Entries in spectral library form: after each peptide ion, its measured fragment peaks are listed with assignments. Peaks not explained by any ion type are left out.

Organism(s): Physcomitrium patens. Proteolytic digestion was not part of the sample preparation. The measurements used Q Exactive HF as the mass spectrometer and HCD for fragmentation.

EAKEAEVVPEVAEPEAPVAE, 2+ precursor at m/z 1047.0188
169.13|17 (internal VP-28)
197.13|24 (internal VP)
219.10|10 (y2)
227.10|9 (internal PE)
268.17|21 (internal APV)
298.14|22 (internal AEP)
326.17|8 (internal VPE)
397.21|9 (y4-18)
415.22|100 (y4)
486.26|21 (y5)
494.26|13 (internal PEAPV)
526.25|22 (internal PEVAE)
529.26|6 (b5)
565.30|12 (internal PEAPVA)
658.30|7 (b6)
694.34|11 (y7-18)
712.35|75 (y7)
739.36|17 (b7-18)
757.37|24 (b7)
823.38|34 (y8-18)
828.45|8 (a8)
838.43|33 (b8-18)
841.39|10 (y8)
856.44|78 (b8)
1082.54|10 (b10)
1181.60|17 (b11)
1237.59|61 (y12)
1252.64|12 (b12)
1363.67|8 (b13-18)
1381.68|45 (b13)
1607.78|7 (b15)
1660.81|7 (b16-18)
1678.82|31 (b16)
Match probability: 99%

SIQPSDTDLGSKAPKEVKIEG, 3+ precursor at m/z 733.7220
173.13|38 (a2)
201.12|20 (b2)
329.18|15 (b3)
446.26|5 (y4)
516.19|5 (internal PSDTD)
621.86|3 (y12^2)
624.33|8 (y18^3)
678.40|4 (y13^2)
786.44|6 (y15^2)
843.95|2 (y16^2)
887.47|6 (y17^2)
899.51|6 (y8)
926.99|5 (y18-18^2)
935.99|100 (y18^2)
970.56|4 (y9)
991.02|5 (y19-18^2)
991.51|18 (y19-17^2)
1000.02|5 (y19^2)
1242.70|3 (y12)
1355.79|2 (y13)
Match probability: 99%

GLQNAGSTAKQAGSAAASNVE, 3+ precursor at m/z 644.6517
171.11|41 (b2)
186.12|27 (internal NV-28)
202.08|49 (internal SN)
214.12|25 (internal NV)
243.11|25 (internal QN)
247.13|90 (y2)
299.17|37 (b3)
301.15|27 (internal SNV)
467.23|31 (b5-17)
484.25|75 (b5)
627.32|30 (b14-18^2)
628.31|33 (b7)
636.32|26 (b14^2)
662.84|62 (b15-18^2)
671.84|59 (b15^2)
698.35|34 (b16-18^2)
698.85|45 (b16-17^2)
707.36|100 (b16^2)
733.87|32 (b17-18^2)
742.88|51 (b17^2)
777.39|58 (b18-18^2)
786.40|29 (b18^2)
834.41|24 (b19-18^2)
834.91|31 (b19-17^2)
843.42|25 (b19^2)
892.95|35 (b20^2)
1056.54|25 (b11)
1127.58|33 (b12)
Match probability: 99%